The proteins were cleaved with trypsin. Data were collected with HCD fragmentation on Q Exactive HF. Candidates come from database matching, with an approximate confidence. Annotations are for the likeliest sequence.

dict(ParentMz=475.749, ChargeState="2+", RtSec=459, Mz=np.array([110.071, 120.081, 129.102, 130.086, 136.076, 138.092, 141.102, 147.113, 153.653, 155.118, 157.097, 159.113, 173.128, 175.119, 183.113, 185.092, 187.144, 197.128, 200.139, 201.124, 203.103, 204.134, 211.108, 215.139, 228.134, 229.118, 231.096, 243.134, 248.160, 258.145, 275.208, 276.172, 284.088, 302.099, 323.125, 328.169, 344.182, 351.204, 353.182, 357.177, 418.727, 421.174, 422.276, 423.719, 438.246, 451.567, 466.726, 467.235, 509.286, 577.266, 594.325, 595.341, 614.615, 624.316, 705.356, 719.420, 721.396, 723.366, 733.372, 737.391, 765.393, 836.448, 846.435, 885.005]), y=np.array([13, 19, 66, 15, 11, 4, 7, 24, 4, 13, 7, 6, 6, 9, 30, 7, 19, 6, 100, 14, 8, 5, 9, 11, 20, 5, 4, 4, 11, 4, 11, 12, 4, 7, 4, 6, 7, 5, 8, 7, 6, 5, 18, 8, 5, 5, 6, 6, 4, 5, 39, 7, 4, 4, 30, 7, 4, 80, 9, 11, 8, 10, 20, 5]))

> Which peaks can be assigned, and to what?
* 147.113 = y1 +K
* 275.208 = y2 +K
* 422.276 = y3 +F
* 594.325 = y5 +GD
* 723.366 = y6 +E
* 836.448 = y7 +L
* 418.727 = y7^2
* 228.134 = b2 +NL
* 357.177 = b3 +E
* 129.102 = y1-H2O
* 130.086 = y1-NH3
* 705.356 = y6-H2O
* 353.182 = y6-H2O^2
* 211.108 = b2-NH3
* 200.139 = a2
* 467.235 = precursor-NH3^2
* 215.139 = internal LE-CO
* 243.134 = internal LE
* 276.172 = internal FK
* 284.088 = internal EGD-H2O
* 302.099 = internal EGD
* 120.081 = immonium F

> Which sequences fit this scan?
NLEGDFKK
Confidence: 99%

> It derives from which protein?
Glutamate--tRNA ligase, cytoplasmic (GUS1, P46655), residues 597 to 604.

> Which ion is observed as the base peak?
m/z 200.139: a2, the first 2 residues (NL), charge 1+, minus CO.